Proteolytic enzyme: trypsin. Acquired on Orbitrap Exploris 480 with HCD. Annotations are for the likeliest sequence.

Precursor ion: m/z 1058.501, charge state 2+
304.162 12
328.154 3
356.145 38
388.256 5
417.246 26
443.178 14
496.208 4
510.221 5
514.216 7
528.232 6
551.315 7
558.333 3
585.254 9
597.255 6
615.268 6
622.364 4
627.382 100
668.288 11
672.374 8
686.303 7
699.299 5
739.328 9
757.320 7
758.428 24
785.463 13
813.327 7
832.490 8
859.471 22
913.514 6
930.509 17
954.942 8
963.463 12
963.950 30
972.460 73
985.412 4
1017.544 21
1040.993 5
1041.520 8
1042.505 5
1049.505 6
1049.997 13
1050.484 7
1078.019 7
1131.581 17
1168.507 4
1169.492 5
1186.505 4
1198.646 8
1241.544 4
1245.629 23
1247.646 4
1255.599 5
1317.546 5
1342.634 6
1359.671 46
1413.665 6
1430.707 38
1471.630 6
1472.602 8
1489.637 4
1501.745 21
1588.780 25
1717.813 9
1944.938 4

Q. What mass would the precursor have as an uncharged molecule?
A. Taking the proton mass 1.00728 off the m/z and then multiplying by 2 gives 2114.987 Da.

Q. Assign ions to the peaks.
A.
m/z 304.162: y(2)+ +ER
m/z 417.246: y(3)+ +L
m/z 627.382: y(5)+ +PI
m/z 758.428: y(6)+ +M
m/z 859.471: y(7)+ +T
m/z 930.509: y(8)+ +A
m/z 1017.544: y(9)+ +S
m/z 1131.581: y(10)+ +N
m/z 1245.629: y(11)+ +N
m/z 1359.671: y(12)+ +N
m/z 1430.707: y(13)+ +A
m/z 1501.745: y(14)+ +A
m/z 1588.780: y(15)+ +S
m/z 1717.813: y(16)+ +E
m/z 972.460: y(18)++ +PE
m/z 528.232: b(5)+
m/z 615.268: b(6)+ +S
m/z 686.303: b(7)+ +A
m/z 985.412: b(10)+ +ANN
m/z 1186.505: b(12)+ +NS
m/z 1489.637: b(15)+ +ATM
m/z 1342.634: y(12)-NH3+
m/z 1413.665: y(13)-NH3+
m/z 963.463: y(18)-H2O++
m/z 963.950: y(18)-NH3++
m/z 510.221: b(5)-H2O+
m/z 597.255: b(6)-H2O+
m/z 668.288: b(7)-H2O+
m/z 739.328: b(8)-H2O+
m/z 1471.630: b(15)-H2O+
m/z 1472.602: b(15)-NH3+
m/z 1049.505: parent-H2O++
m/z 1049.997: parent-NH3++
m/z 328.154: internal TPE
m/z 356.145: internal PEE
m/z 443.178: internal PEES
m/z 514.216: internal PEESA
m/z 585.254: internal PEESAA

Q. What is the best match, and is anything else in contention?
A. ATPEESAANNNSATMPILER, probability 99%

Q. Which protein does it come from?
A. Adventurous gliding motility protein AgmO (agmO, Q1D9B6), residues 48 to 67.

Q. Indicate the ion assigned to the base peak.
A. m/z 627.382, ion y(5)+, the last 5 residues (PILER), charge 1+.